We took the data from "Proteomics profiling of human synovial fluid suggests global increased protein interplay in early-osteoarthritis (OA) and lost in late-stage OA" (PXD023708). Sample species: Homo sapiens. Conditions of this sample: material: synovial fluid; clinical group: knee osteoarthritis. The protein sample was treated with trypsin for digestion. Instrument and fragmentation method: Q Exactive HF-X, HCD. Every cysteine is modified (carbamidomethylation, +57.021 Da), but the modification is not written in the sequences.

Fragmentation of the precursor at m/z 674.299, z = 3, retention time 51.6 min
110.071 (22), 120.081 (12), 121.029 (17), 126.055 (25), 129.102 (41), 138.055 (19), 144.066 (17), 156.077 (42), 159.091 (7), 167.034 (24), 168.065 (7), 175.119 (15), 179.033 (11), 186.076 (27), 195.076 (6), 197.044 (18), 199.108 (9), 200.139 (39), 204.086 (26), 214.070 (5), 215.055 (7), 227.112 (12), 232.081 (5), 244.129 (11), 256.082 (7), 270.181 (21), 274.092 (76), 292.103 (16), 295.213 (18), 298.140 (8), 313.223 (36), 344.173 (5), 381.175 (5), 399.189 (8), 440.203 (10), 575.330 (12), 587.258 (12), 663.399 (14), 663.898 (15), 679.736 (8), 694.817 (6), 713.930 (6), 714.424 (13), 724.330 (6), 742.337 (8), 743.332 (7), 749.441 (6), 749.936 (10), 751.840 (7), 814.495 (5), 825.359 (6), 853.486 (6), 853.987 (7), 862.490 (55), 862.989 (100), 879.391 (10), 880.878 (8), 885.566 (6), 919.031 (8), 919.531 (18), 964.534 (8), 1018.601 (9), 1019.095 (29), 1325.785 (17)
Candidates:
#1 SGVQM(+15.99)NTNFFHESGLEAH (very likely)
Modified residues: oxidation on M5
Molecular formula: C86H125N25O30S
Calculated mass: 2019.8745 Da
Intensity explained: 16%
Bonds covered: 8 of 17
Source protein: Apolipoprotein B-100 (APOB, P04114)
Protein positions: 897-914
Taxon: Homo sapiens
Neutral mass: 2019.875 Da
What each peak is:
  156.077 y(1)
  227.112 y(2)
  742.337 y(7)
  879.391 y(8)
  440.203 y(8)^2+
  694.817 y(12)^2+
  751.840 y(13)^2+
  825.359 y(14)^2+
  244.129 b(3)
  298.140 y(6)-H2O^2+
  724.330 y(7)-H2O
  743.332 y(13)-NH3^2+
  880.878 y(15)-NH3^2+
  110.071 imm. H
  120.081 imm. F